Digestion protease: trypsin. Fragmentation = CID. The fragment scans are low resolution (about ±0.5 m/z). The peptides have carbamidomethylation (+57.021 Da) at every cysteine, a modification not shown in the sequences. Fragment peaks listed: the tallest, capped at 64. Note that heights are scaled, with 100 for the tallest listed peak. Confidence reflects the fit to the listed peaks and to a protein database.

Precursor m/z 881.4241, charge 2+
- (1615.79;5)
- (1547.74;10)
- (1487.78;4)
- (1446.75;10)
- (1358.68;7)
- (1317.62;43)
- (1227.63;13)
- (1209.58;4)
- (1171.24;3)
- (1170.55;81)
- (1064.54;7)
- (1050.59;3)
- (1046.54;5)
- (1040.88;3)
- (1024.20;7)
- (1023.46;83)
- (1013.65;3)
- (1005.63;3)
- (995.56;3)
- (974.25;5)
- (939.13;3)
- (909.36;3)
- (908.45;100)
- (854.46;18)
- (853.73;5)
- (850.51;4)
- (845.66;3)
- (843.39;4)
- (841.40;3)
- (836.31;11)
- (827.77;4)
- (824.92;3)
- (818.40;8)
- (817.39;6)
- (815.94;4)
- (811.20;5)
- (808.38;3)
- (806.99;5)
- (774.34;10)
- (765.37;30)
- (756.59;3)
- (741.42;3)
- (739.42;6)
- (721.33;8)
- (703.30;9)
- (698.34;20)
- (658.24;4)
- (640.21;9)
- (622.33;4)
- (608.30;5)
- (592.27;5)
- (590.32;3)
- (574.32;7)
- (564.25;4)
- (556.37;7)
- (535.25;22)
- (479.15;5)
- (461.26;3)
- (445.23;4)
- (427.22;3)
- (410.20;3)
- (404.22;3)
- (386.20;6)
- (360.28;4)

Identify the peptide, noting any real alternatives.
ITTEFFDPLYMEQK - 0.99

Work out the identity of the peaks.
386.20 y3-H2O
404.22 y3
427.22 b4-H2O
445.23 b4
535.25 y4
564.25 a5
574.32 b5-H2O
592.27 b5
698.34 y5
721.33 b6-H2O
739.42 b6
765.37 y12-H2O²⁺
774.34 y12²⁺
824.92 y13²⁺
836.31 b7-H2O
854.46 b7
908.45 y7
909.36 y7 isotope
1023.46 y8
1046.54 b9-H2O
1064.54 b9
1170.55 y9
1209.58 b10-H2O
1227.63 b10
1317.62 y10
1358.68 b11
1446.75 y11
1487.78 b12
1547.74 y12
1615.79 b13